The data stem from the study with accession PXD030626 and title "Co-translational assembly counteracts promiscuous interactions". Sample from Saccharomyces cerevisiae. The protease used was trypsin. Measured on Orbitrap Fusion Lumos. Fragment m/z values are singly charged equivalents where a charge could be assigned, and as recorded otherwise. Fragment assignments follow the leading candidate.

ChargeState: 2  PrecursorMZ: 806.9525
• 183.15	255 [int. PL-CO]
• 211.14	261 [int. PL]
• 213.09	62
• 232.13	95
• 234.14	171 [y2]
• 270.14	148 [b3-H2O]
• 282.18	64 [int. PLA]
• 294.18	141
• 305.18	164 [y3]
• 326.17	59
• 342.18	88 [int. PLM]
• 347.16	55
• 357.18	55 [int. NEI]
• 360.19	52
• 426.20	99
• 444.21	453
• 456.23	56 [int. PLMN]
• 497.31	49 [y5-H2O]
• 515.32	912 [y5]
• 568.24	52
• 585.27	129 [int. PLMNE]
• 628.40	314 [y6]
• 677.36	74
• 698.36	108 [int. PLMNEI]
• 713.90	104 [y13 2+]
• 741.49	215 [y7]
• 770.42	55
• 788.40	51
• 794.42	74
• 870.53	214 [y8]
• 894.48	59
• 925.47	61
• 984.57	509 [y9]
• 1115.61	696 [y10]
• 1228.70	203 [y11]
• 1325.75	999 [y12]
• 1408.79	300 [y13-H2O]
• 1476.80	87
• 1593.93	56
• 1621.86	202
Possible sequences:
- VSTPLMNEILPLASK [0.99]
Precursor error: -0.1 ppm; Explained intensity: 77%; Observed mass: 1611.890 Da